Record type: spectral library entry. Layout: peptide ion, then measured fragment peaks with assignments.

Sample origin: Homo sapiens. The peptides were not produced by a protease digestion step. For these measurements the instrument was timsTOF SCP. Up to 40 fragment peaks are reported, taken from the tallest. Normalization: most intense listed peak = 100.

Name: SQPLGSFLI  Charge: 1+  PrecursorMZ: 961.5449
313.158   5 "b3"
371.180   10
397.235   10
405.215   11 "int(LGSF)"
415.163   5
415.257   21
424.220   5
426.233   11 "b4"
447.263   9
459.259   5
474.280   11
483.172   7
483.254   5 "b5"
485.260   5
502.269   14 "int(PLGSF)"
507.234   5
518.318   5
526.327   6
533.268   5
535.255   10
544.311   5
546.332   9
552.275   9 "b6-H2O"
570.289   6 "b6"
587.359   9
615.351   25 "int(PLGSFL)"
629.361   6
671.372   10
689.365   5 "a7"
699.344   24 "b7-H2O"
717.357   19 "b7"
728.433   8 "y7-H2O"
746.450   100 "y7"
785.419   5
797.369   15
812.431   17 "b8-H2O"
830.442   14 "b8"
943.513   11 "precursor-H2O"
944.381   8
945.506   14
P(correct): 99%

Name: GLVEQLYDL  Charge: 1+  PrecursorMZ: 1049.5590
343.165   17
353.183   15 "int(EQL-H2O)"
357.183   24 "int(VEQ)"
371.197   15 "int(EQL)"
377.153   20
399.227   36 "b4"
400.225   13 "b4 isotope"
405.225   16
410.207   34 "y3"
414.200   22
416.258   14
443.160   40
445.213   44
456.250   55
460.188   43
473.204   31
477.237   18
478.197   50
490.228   23
524.284   15
527.284   29 "b5"
528.264   13
541.286   22
556.241   35
558.289   23
573.273   40
575.317   28
591.281   38
612.376   42 "a6"
633.326   14 "y5-H2O"
640.368   100 "b6"
651.328   17 "y5"
656.305   14
669.314   15
687.341   43
704.378   33
706.303   23
799.446   13
803.426   17 "b7"
915.468   16
P(correct): 95%

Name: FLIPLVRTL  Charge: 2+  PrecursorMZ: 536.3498
233.167   6 "a2"
261.164   10 "b2"
328.186   2
349.733   11 "y6^2"
364.723   1
374.247   4 "b3"
406.779   2
407.230   2
456.743   2
458.678   1
474.915   1
486.764   1
487.979   1
488.319   7 "y4"
569.442   1
601.407   4 "y5"
642.313   1
698.458   100 "y6"
700.404   19
733.438   1
749.501   3
795.474   1
811.546   20 "y7"
813.533   7
826.510   1
830.442   1
924.628   3 "y8"
939.540   2
1026.516   2
1053.518   2
1070.591   30
1073.617   26
1188.744   2
1397.557   1
P(correct): 99%